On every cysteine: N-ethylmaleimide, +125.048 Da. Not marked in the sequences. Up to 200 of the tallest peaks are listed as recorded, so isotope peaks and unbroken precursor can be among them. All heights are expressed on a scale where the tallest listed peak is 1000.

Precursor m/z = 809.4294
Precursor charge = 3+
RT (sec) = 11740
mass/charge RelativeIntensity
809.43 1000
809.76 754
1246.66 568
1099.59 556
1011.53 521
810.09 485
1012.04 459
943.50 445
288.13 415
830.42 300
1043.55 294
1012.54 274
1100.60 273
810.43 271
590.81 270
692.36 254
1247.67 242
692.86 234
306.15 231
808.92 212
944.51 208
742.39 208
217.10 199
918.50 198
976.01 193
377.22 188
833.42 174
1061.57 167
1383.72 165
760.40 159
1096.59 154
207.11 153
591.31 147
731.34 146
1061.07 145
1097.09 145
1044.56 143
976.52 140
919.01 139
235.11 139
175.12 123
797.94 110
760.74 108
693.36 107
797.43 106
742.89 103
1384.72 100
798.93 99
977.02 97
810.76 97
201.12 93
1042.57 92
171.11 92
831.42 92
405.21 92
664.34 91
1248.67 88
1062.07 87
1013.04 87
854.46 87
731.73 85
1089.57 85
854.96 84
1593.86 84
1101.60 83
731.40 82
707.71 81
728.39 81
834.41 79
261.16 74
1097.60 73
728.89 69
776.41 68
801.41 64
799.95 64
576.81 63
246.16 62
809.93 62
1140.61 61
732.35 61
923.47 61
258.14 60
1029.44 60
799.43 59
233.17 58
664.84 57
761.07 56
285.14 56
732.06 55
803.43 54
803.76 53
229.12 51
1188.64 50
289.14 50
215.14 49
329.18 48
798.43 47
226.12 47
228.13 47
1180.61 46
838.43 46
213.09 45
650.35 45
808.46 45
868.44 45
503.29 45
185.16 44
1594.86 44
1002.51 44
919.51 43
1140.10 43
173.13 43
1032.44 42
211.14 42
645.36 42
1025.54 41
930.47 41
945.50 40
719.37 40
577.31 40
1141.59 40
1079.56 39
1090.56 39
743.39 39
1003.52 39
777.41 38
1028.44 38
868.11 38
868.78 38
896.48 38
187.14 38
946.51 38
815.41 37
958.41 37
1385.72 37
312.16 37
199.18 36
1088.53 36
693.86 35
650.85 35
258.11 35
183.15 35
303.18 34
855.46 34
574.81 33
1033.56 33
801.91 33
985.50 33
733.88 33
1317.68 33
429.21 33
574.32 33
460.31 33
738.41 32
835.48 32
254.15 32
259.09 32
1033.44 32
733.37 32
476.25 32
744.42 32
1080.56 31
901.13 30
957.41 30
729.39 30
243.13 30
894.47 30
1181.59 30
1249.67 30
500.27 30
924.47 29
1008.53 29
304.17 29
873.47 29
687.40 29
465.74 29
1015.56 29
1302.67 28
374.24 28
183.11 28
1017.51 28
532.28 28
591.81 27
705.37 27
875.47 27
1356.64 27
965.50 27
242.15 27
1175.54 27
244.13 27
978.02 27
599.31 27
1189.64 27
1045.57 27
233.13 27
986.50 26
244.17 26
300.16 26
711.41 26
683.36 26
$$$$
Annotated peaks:
| m/z | ion |
|---|---|
| 175.12 | y(1) +R |
| 246.16 | y(2) +A |
| 303.18 | y(3) +G |
| 503.29 | y(5) +SL |
| 830.42 | y(7) +VC |
| 943.50 | y(8) +I |
| 1042.57 | y(9) +V |
| 1099.59 | y(10) +G |
| 1246.66 | y(11) +F |
| 1383.72 | y(12) +H |
| 692.36 | y(12)^2 |
| 1593.86 | y(14) +PL |
| 797.43 | y(14)^2 |
| 854.46 | y(15)^2 +N |
| 918.50 | y(16)^2 +K |
| 976.01 | y(17)^2 +D |
| 1011.53 | y(18)^2 +A |
| 1061.07 | y(19)^2 +V |
| 707.71 | y(19)^3 |
| 1096.59 | y(20)^2 +A |
| 731.40 | y(20)^3 |
| 1140.10 | y(21)^2 +S |
| 760.40 | y(21)^3 |
| 235.11 | b(2) +FS |
| 306.15 | b(3) +A |
| 405.21 | b(4) +V |
| 476.25 | b(5) +A |
| 719.37 | b(7) +DK |
| 833.42 | b(8) +N |
| 930.47 | b(9) +P |
| 465.74 | b(9)^2 |
| 1043.55 | b(10) +L |
| 1180.61 | b(11) +H |
| 590.81 | b(11)^2 |
| 664.34 | b(12)^2 +F |
| 742.39 | b(14)^2 +GV |
| 683.36 | y(12)-H2O^2 |
| 217.10 | b(2)-H2O |
| 288.13 | b(3)-H2O |
| 815.41 | b(8)-H2O |
| 1025.54 | b(10)-H2O |
| 733.88 | b(14)-NH3^2 |
| 207.11 | a(2) |
| 377.22 | a(4) |
| 1015.56 | a(10) |
| 803.43 | prec-H2O^3 |
| 809.43 | prec^3 |
| 173.13 | SL-CO internal |
| 183.11 | SL-H2O internal |
| 183.15 | PL-CO internal |
| 201.12 | SL internal |
| 211.14 | PL internal |
| 242.15 | AVA internal |
| 244.13 | DK internal |
| 258.14 | SAV internal |
| 285.14 | HF internal |
| 304.17 | FGV internal |
| 329.18 | SAVA internal |
| 289.14 | b(3)-H2O isotope |
| 591.31 | b(11)^2 isotope |
| 591.81 | b(11)^2 2nd isotope |
| 664.84 | b(12)^2 isotope |
| 692.86 | y(12)^2 isotope |
| 693.36 | y(12)^2 2nd isotope |
| 693.86 | y(12)^2 3rd isotope |
| 731.73 | y(20)^3 isotope |
| 732.06 | y(20)^3 2nd isotope |
| 742.89 | b(14)^2 isotope |
| 743.39 | b(14)^2 2nd isotope |
| 760.74 | y(21)^3 isotope |
| 761.07 | y(21)^3 2nd isotope |
| 797.94 | y(14)^2 isotope |
| 798.43 | y(14)^2 2nd isotope |
| 803.76 | prec-H2O^3 isotope |
| 809.76 | prec^3 isotope |
| 810.09 | prec^3 2nd isotope |
| 810.43 | prec^3 3rd isotope |
| 831.42 | y(7) isotope |
| 854.96 | y(15)^2 isotope |
| 855.46 | y(15)^2 2nd isotope |
| 919.01 | y(16)^2 isotope |
| 919.51 | y(16)^2 2nd isotope |
| 944.51 | y(8) isotope |
| 945.50 | y(8) 2nd isotope |
| 946.51 | y(8) 3rd isotope |
| 976.52 | y(17)^2 isotope |
| 977.02 | y(17)^2 2nd isotope |
| 1012.04 | y(18)^2 isotope |
| 1012.54 | y(18)^2 2nd isotope |
| 1013.04 | y(18)^2 3rd isotope |
| 1044.56 | b(10) isotope |
| 1045.57 | b(10) 2nd isotope |
| 1061.57 | y(19)^2 isotope |
| 1062.07 | y(19)^2 2nd isotope |
| 1097.09 | y(20)^2 isotope |
| 1100.60 | y(10) isotope |
| 1101.60 | y(10) 2nd isotope |
| 1140.61 | y(21)^2 isotope |
| 1247.67 | y(11) isotope |
| 1248.67 | y(11) 2nd isotope |
| 1249.67 | y(11) 3rd isotope |
| 1384.72 | y(12) isotope |
| 1385.72 | y(12) 2nd isotope |
| 1594.86 | y(14) isotope |
Peptide: FSAVADKNPLHFGVIVCSLGAR, 0.99
Chemical formula: C110H172N30O30S
Calculated mass: 2425.2576 Da
Share of listed intensity explained: 78%
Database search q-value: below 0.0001
Taxon: Drosophila melanogaster
Stretches of unproven order: V16-C17, S18-L19
Likely interfering peptide: GIEEVEEEELSLLK, 2+, precursor 808.92. Ions: b(2) 171.11, b(3) 300.16, y(4) 460.31, y(9) 1089.57, y(10) 1188.64, y(11) 1317.68

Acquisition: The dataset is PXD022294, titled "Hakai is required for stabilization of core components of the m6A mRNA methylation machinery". Sample from Drosophila melanogaster. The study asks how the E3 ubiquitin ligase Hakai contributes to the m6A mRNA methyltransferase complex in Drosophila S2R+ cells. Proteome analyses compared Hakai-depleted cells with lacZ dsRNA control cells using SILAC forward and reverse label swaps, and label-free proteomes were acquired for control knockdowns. Conditions of this sample: strain: S2R+; material: cells; genotype: control knockdown (lacZ dsRNA). Peptides were produced with trypsin as the protease. Instrument: Q Exactive Plus; fragmentation: HCD.